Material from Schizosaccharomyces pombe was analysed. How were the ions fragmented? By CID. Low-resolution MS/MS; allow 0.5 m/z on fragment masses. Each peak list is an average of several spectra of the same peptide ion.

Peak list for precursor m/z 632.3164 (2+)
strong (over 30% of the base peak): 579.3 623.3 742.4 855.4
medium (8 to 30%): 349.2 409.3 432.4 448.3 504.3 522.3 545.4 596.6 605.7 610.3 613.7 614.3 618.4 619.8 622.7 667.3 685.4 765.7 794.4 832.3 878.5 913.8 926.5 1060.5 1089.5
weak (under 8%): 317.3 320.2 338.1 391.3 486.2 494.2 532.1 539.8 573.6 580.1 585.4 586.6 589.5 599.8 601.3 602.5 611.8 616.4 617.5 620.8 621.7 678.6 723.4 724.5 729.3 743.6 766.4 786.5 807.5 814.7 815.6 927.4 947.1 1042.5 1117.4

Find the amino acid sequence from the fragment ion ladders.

The uncharged mass of the precursor at m/z 632.3164 (2+) is 1262.618 Da.

The y ladder begins at 19.018 (water plus a proton) and is read from the C-terminus:
y? 317.3: +298.3 = an unread stretch
y? 432.4: +115.1 = D
y? 579.3: +146.9 = F
y? 742.4: +163.1 = Y
y? 855.4: +113.0 = L/I
y? 926.5: +71.1 = A
y? 1089.5: +163.0 = Y
Interval from the last y ion to the full peptide (MH+): 174.1 = tentatively A + C, or S + S, order unknown

b series from the N-terminal end, starting value H+ (1.007):
b? 338.1: +337.1 = an unread stretch
b? 409.3: +71.2 = A
b? 522.3: +113.0 = L/I
b? 685.4: +163.1 = Y
b? 832.3: +146.9 = F
b? 1060.5: +228.2 = tentatively D + L/I, or E + V, or M + P, or N + N, order unknown
b? 1117.4: +56.9 = G
The whole peptide (MH+ - H2O) lies 128.2 above the last b ion, matching K/Q

Across the two ladders, b 1060.5 to the complement of y 317.3: 113.2 = L/I

From these steps alone: [gap 174.1]YALYFDLG(K/Q). Leu and Ile weigh the same, so both are written L.

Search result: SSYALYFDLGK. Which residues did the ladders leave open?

Gap 174.1 -> SS (174.064)
Total: 1262.618 Da calculated, 1262.618 Da from the precursor.

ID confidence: 0.99
Annotated peaks: y6 (742.4), y7 (855.4), y5 (579.3), precursor-H2O++ (623.3), y8 (926.5), b5 (522.3), y9++ (545.4), y4 (432.4), b5-H2O (504.3), y9 (1089.5), b6 (685.4), b4 (409.3), b9 (1060.5), b6-H2O (667.3), b7 (832.3), b3-H2O (320.2), y6 isotope (743.6), b4-H2O (391.3), y8 isotope (927.4), y6-H2O (724.5), y3 (317.3), b3 (338.1), b9-H2O (1042.5), b10 (1117.4)